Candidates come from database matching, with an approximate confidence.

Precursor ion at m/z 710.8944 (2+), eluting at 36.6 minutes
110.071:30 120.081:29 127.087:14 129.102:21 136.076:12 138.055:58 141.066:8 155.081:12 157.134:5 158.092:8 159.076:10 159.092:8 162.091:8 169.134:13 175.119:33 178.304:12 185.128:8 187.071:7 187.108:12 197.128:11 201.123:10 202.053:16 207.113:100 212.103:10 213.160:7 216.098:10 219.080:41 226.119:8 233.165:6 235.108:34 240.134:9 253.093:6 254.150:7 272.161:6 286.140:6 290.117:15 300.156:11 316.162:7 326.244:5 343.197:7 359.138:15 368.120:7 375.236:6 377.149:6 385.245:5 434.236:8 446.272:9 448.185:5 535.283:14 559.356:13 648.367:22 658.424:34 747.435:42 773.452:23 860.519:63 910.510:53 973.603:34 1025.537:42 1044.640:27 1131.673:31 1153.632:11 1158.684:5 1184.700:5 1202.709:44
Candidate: AM(ox)ASAIIVITTTGR - almost certain
Modified residues: oxidation on M2; Theoretical neutral mass: 1419.7756 Da; Mass error: -0.9 ppm; Bond coverage: 10 of 13; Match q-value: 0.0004; Source protein: Pyruvate kinase (O3P69_019659, A0AAW0SXD5); Species: Scylla paramamosain
Assignments: 175.12 is y1, 434.24 is y4, 535.28 is y5, 648.37 is y6, 747.44 is y7, 860.52 is y8, 973.60 is y9, 1044.64 is y10, 1131.67 is y11, 1202.71 is y12, 219.08 is b2, 290.12 is b3, 377.15 is b4, 448.19 is b5, 158.09 is y1-NH3, 316.16 is y3-NH3, 1184.70 is y12-H2O, 155.08 is b2-CH4SO, 226.12 is b3-CH4SO, 359.14 is b4-H2O, 254.15 is internal-SAI-H2O, 272.16 is internal-SAI, 326.24 is internal-IIV, 343.20 is internal-ASAI, 385.25 is internal-SAII

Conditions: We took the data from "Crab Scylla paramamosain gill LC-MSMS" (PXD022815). The biological source of the sample is Scylla paramamosain. Proteins were cut into peptides with trypsin. The fragmentation method was HCD, and the measurements were made on Orbitrap Fusion Lumos.